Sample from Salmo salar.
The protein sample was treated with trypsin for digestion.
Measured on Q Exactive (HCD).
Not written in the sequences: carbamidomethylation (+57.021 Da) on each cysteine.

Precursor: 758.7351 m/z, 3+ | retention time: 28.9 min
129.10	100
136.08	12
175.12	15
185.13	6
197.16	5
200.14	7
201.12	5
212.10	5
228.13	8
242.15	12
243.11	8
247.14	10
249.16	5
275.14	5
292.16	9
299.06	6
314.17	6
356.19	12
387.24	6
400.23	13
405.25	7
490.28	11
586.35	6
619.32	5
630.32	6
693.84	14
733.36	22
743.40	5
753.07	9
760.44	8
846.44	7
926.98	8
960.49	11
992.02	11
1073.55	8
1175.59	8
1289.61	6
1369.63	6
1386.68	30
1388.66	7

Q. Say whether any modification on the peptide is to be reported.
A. No, nothing to report.

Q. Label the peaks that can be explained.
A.
136.08: immonium Y
175.12: y1
185.13: internal-AL
200.14: internal-NI-CO
212.10: internal-PN
228.13: internal-NI
242.15: internal-IQ
243.11: internal-QN
275.14: b2-NH3
292.16: b2
314.17: internal-EAL
356.19: internal-IQN
387.24: b3-H2O
405.25: b3
490.28: y4
619.32: y5
630.32: b5-NH3
693.84: y13++
733.36: y6
743.40: b6-NH3
753.07: parent-NH3+++
760.44: b6
846.44: y7
926.98: y17-NH3++
960.49: y8
992.02: y18++
1073.55: y19++
1175.59: y11
1289.61: y12
1369.63: y13-NH3
1386.68: y13

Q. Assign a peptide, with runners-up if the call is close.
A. KYIQNIKPNGGTNINEALMR
How sure: near certain, 99%